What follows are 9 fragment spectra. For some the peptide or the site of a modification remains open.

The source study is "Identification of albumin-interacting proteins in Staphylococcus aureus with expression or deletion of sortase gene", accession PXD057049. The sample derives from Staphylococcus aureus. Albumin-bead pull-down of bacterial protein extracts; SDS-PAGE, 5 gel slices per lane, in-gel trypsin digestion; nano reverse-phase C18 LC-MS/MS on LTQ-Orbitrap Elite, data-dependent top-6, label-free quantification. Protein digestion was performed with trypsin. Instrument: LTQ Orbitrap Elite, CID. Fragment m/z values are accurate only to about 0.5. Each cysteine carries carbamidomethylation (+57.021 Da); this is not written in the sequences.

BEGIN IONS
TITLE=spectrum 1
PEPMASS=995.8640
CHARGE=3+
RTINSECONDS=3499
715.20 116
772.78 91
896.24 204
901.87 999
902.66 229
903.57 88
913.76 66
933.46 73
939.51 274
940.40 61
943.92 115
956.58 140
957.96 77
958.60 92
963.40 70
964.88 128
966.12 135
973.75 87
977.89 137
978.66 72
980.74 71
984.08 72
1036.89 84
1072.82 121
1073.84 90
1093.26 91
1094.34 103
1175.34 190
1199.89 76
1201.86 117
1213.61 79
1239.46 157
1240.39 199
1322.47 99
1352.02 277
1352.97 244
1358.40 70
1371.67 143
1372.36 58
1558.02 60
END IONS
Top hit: VALPKEYLGEGVADDVKEAVQNAVETLK
Reliability: fairly high
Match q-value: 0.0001; Protein's organism: Staphylococcus aureus; Residues whose order the peaks leave open: V1-A2, P4-K5, E6-Y7, G9-E10, G11-D14, V16-K17, A19-K28
Fragment annotation: 715.20 -> y13^2, 772.78 -> y14^2, 901.87 -> y25^3, 939.51 -> y26^3, 943.92 -> y18^2, 957.96 -> b18^2, 984.08 -> b19-H2O^2, 1036.89 -> y20^2, 1072.82 -> y10, 1073.84 -> y10 13C, 1093.26 -> y21^2, 1201.86 -> y11, 1239.46 -> y23^2, 1352.02 -> y25^2, 1558.02 -> b15

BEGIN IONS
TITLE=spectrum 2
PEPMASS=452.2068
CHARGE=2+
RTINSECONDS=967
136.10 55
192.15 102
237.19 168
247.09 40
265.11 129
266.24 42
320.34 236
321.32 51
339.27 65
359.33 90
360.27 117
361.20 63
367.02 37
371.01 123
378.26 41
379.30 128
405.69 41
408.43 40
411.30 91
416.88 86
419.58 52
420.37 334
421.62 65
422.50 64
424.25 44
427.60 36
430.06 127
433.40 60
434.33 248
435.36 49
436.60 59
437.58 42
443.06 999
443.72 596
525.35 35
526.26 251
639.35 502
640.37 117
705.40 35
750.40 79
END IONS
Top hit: YTLM[Oxidation]M[Oxidation]GR
Reliability: high
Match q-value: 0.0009; Protein's organism: Staphylococcus aureus; Residues whose order the peaks leave open: M5-R7
Fragment annotation: 237.19 -> a2, 247.09 -> b2-H2O, 265.11 -> b2, 320.34 -> y5^2, 360.27 -> b3-H2O, 371.01 -> y6^2, 378.26 -> b3, 379.30 -> y3, 443.06 -> precursor-H2O^2, 525.35 -> b4, 526.26 -> y4, 639.35 -> y5, 640.37 -> y5 13C

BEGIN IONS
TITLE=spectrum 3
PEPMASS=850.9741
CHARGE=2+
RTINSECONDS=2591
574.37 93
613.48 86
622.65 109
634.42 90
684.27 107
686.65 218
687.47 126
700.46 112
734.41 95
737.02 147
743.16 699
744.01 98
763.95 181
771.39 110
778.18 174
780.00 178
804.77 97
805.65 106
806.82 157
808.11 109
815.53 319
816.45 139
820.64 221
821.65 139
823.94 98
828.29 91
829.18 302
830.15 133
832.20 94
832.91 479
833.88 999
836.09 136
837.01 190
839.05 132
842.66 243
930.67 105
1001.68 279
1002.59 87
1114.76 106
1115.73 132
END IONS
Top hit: TDIKEIADKIEQGIK
Reliability: high
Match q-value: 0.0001; Protein's organism: Staphylococcus aureus; Residues whose order the peaks leave open: T1-D2, E11-K15
Fragment annotation: 574.37 -> y5, 622.65 -> y11^2, 686.65 -> y12^2, 687.47 -> y6, 700.46 -> b6, 743.16 -> y13^2, 771.39 -> b7, 815.53 -> y7, 816.45 -> y7 13C, 930.67 -> y8, 1001.68 -> y9, 1002.59 -> y9 13C, 1114.76 -> y10

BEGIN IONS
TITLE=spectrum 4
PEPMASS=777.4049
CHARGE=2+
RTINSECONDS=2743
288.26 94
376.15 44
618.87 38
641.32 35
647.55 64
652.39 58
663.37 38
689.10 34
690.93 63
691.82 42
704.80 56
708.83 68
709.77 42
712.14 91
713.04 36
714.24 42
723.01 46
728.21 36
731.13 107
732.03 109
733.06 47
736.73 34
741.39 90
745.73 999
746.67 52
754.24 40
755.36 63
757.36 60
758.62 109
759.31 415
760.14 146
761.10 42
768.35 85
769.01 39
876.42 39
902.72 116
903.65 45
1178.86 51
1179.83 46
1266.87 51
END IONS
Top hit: M[Oxidation]LDFEKPLFEIR
Reliability: fairly high
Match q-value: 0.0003; Protein's organism: Staphylococcus aureus; Residues whose order the peaks leave open: M1-L2, F4-E5, K6-E10, I11-R12
Fragment annotation: 288.26 -> y2, 376.15 -> b3, 647.55 -> y10^2, 652.39 -> b5, 768.35 -> precursor-H2O^2, 902.72 -> y7, 903.65 -> y7 13C, 1178.86 -> y9, 1179.83 -> y9 13C, 1266.87 -> b10

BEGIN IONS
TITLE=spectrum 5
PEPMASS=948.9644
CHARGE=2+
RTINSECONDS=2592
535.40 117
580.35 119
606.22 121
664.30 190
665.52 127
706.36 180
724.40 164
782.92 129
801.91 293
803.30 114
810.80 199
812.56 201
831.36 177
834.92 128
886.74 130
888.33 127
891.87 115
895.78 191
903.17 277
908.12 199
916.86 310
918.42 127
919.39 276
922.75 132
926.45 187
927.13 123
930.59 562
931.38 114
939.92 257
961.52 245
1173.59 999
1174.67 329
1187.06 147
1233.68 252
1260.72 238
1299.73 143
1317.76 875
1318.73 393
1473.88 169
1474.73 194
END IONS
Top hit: YLM[Oxidation]GVGSPDALIECSIR
Reliability: high
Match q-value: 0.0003; Protein's organism: Staphylococcus aureus; Residues whose order the peaks leave open: Y1-M3, G4-V5, P8-D9, A10-I12, C14-R17
Fragment annotation: 535.40 -> y4, 580.35 -> b5, 664.30 -> y5, 706.36 -> b7-H2O, 724.40 -> b7, 803.30 -> b8-H2O, 918.42 -> b9-H2O, 939.92 -> precursor-H2O^2, 961.52 -> y8, 1173.59 -> y10, 1174.67 -> y10 13C, 1233.68 -> b12, 1260.72 -> y11, 1299.73 -> y12-H2O, 1317.76 -> y12, 1318.73 -> y12 13C, 1473.88 -> y14, 1474.73 -> y14 13C

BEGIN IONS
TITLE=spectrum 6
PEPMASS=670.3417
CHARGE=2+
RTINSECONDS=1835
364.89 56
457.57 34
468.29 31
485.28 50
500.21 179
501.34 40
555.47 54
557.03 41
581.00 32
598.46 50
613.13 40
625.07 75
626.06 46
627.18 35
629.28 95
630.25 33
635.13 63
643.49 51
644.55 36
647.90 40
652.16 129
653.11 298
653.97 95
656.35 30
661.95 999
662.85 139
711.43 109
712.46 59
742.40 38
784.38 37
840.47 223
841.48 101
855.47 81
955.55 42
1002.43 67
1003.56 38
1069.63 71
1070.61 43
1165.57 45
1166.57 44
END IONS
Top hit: NRNDELLFYR
Reliability: high
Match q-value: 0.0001; Protein's organism: Staphylococcus aureus; Residues whose order the peaks leave open: N1-R2
Fragment annotation: 468.29 -> y3-NH3, 485.28 -> y3, 500.21 -> b4, 501.34 -> b4 13C, 598.46 -> y4, 629.28 -> b5, 630.25 -> b5 13C, 711.43 -> y5, 712.46 -> y5 13C, 742.40 -> b6, 840.47 -> y6, 841.48 -> y6 13C, 855.47 -> b7, 955.55 -> y7, 1002.43 -> b8, 1003.56 -> b8 13C, 1069.63 -> y8, 1070.61 -> y8 13C, 1165.57 -> b9

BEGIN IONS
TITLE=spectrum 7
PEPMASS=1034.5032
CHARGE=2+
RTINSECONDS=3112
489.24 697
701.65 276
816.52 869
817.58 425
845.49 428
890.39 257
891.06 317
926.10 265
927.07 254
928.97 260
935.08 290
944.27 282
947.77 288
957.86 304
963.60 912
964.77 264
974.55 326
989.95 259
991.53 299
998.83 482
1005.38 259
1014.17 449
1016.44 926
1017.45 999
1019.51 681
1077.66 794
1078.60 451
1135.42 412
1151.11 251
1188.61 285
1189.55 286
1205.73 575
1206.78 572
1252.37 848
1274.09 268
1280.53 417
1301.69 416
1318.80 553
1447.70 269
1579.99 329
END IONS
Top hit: SLADSFELQNFDLVNAER
Reliability: low
Could also be: SLADSFELQNFDIVNAER, low
Fragment annotation for the first candidate: 489.24 -> y4, 701.65 -> y6, 816.52 -> y7, 817.58 -> y7 13C, 845.49 -> b8-H2O, 963.60 -> y8, 964.77 -> y8 13C, 974.55 -> b9-NH3, 991.53 -> b9, 1077.66 -> y9, 1078.60 -> y9 13C, 1188.61 -> y10-NH3, 1205.73 -> y10, 1318.80 -> y11, 1447.70 -> y12, 1579.99 -> b14

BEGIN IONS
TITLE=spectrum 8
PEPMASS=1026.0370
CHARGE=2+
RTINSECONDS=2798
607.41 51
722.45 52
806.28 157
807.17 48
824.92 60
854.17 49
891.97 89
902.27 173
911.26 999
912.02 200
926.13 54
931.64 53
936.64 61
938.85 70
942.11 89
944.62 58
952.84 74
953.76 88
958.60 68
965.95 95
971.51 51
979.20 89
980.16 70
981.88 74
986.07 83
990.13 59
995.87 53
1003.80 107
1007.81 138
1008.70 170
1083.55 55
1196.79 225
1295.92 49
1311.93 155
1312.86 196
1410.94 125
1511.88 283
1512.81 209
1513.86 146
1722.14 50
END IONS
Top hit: TEPLVTVDNEEAFFKLAK
Reliability: high
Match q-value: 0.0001; Protein's organism: Staphylococcus aureus; Residues whose order the peaks leave open: T1-E2, P3-L4, N9-E10, E11-K18
Fragment annotation: 722.45 -> b7-H2O, 806.28 -> y14^2, 902.27 -> y16-H2O^2, 911.26 -> y16^2, 936.64 -> y8-NH3, 953.76 -> y8, 1196.79 -> y10, 1311.93 -> y11, 1410.94 -> y12, 1511.88 -> y13, 1512.81 -> y13 13C

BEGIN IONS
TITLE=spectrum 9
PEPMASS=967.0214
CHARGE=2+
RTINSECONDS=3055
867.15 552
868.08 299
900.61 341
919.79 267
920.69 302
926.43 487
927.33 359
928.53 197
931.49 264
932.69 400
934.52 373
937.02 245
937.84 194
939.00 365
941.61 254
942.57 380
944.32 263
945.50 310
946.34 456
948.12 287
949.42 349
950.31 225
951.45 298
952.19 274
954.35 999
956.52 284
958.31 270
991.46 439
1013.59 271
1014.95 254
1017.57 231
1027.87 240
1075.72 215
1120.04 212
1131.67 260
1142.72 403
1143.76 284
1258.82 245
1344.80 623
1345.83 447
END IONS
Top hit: SIFQISDEINELAVKAR
Reliability: fairly high
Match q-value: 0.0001; Protein's organism: Staphylococcus aureus; Residues whose order the peaks leave open: S1-I2, F3-I5, S6-D7, N10-R17
Fragment annotation: 867.15 -> y15^2, 900.61 -> y8, 958.31 -> precursor-H2O^2, 1013.59 -> y9, 1142.72 -> y10, 1143.76 -> y10 13C, 1344.80 -> y12, 1345.83 -> y12 13C